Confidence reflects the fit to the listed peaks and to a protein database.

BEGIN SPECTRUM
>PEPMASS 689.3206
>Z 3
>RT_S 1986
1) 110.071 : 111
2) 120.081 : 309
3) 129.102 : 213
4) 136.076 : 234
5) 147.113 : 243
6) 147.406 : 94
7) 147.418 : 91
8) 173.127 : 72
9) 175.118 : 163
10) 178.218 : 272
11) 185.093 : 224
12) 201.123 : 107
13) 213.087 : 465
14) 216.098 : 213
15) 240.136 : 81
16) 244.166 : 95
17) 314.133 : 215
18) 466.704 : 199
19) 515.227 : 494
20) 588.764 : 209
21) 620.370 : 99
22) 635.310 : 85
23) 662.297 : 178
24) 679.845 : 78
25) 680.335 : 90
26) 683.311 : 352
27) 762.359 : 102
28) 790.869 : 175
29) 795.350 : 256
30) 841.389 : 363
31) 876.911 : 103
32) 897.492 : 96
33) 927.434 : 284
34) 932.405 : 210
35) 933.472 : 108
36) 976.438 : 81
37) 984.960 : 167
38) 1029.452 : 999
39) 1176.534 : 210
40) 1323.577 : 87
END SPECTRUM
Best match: PDTATGSIFFPHC[Carbamidomethyl]NSASTR (99%)
Mods: carbamidomethylation on C13 | Formula: C88H132N26O30S | Precursor mass error: +3.7 ppm | Explained intensity: 76% | Bonds covered: 13 of 18 | Neutral mass: 2064.940 Da | Residues the ladder does not order: S7-I8, N14-T18
Matched peaks:
110.071	imm(H)
120.081	imm(F)
173.127	internal SI-CO
175.118	y1
185.093	a2
201.123	internal SI
213.087	b2
314.133	b3
466.704	y8 2+
515.227	y9 2+
588.764	y10 2+
635.310	y6
662.297	y11 2+
683.311	prec-H2O 3+
762.359	y13 2+
790.869	y14 2+
795.350	y7
841.389	y15 2+
876.911	y16 2+
927.434	y17 2+
932.405	y8
976.438	y18-NH3 2+
984.960	y18 2+
1029.452	y9
1176.534	y10
1323.577	y11

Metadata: Recorded for this sample: run type: standard; material: synthetic tryptic peptide pool. Instrument used: Orbitrap Fusion ETD. Fragmentation used: HCD. The peptides are synthetic standards.